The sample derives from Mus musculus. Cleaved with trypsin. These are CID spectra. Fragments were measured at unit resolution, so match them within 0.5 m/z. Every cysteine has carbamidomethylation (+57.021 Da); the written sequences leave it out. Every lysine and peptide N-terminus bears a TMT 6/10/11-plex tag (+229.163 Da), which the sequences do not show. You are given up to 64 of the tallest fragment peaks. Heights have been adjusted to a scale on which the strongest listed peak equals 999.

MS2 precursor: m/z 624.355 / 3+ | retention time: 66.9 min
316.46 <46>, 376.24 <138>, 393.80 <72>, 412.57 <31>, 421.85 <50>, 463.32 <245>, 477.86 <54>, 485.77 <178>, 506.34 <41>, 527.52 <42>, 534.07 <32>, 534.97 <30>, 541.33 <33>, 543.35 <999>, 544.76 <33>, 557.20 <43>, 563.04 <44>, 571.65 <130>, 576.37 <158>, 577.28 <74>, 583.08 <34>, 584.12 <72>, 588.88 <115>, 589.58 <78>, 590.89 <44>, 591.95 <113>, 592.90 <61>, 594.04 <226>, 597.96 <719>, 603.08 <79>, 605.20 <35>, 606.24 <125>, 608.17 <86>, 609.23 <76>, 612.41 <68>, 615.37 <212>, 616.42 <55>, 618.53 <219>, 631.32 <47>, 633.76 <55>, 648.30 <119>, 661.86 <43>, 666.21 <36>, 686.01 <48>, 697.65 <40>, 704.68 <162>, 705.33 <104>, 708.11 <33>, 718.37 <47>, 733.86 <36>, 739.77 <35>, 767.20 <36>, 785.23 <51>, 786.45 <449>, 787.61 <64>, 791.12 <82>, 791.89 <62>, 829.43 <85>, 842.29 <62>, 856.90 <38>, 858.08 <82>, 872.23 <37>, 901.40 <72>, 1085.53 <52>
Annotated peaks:
y1 376.24
y2 463.32
b6++ 485.77
b7++ 543.35
y3 576.37
y3 13C 577.28
b8++ 591.95
parent-H2O+++ 618.53
b9++ 648.30
b10++ 704.68
b4 705.33
y5 786.45
y5 13C 787.61
b7 1085.53
Potential peptides:
- ICTTHQDPLLSK (0.99)
Modified residues: only the fixed ones
Formula: C76[13C]8H141N19[15N]2O24S
Share of listed intensity explained: 45%
Bond coverage: 7 of 11
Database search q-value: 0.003
Source protein: Consortin (Cnst, Q8CBC4)
Organism: Mus musculus
Measured neutral mass: 1870.043 Da
Order taken from the database: I1-T4, H5-Q6